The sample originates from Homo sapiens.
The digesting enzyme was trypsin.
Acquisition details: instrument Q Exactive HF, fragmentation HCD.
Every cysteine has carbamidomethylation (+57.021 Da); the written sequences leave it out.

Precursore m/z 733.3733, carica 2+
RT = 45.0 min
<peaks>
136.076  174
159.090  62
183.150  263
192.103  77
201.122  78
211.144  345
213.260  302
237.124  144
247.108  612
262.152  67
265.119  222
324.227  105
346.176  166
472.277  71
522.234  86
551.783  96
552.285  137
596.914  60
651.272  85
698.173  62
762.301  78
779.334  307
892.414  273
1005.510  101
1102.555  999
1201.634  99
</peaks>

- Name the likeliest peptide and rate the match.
  YTVPLIQEMESR (secure)

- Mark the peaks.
  - 136.08: immonium Y
- 183.15: PL-CO internal
- 201.12: TV internal
- 211.14: PL internal
- 237.12: a2
- 247.11: b2-H2O
- 262.15: y2
- 265.12: b2
- 324.23: PLI internal
- 346.18: b3-H2O
- 522.23: y4
- 551.78: y9++
- 651.27: y5
- 762.30: y6-NH3
- 779.33: y6
- 892.41: y7
- 1005.51: y8
- 1102.56: y9
- 1201.63: y10

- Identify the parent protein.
  Protein NipSnap homolog 2 (NIPSNAP2, O75323), residues 264 to 275.